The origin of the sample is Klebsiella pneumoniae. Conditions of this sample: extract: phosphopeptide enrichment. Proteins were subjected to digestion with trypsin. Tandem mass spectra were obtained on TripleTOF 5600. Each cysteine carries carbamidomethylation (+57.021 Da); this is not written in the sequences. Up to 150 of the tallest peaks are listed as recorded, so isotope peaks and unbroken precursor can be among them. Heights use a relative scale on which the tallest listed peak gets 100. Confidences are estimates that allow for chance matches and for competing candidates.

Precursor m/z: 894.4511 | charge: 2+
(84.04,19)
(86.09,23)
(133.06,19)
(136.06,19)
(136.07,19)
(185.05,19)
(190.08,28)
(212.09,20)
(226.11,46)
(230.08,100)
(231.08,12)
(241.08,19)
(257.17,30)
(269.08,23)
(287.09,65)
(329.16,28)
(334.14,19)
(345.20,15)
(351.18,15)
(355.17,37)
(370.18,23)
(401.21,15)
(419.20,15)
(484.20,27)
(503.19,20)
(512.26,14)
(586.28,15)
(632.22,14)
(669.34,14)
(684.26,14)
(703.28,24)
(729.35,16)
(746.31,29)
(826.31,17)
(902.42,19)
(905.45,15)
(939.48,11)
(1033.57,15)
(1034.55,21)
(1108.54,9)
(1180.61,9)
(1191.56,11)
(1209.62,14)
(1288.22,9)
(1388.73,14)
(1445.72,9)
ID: DNGLPQEEFDALIAQK (very likely)
Formula: C78H122N20O28
Theoretical neutral mass: 1786.8737 Da
Share of listed intensity explained: 23%
Cleavages seen: 4 of 15
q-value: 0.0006
Order taken from the database: D1-N2, P5-E7, E8-K16
Peak assignments: 230.08 -> b2, 287.09 -> b3, 269.08 -> b3-H2O, 1034.55 -> y9, 1388.73 -> y12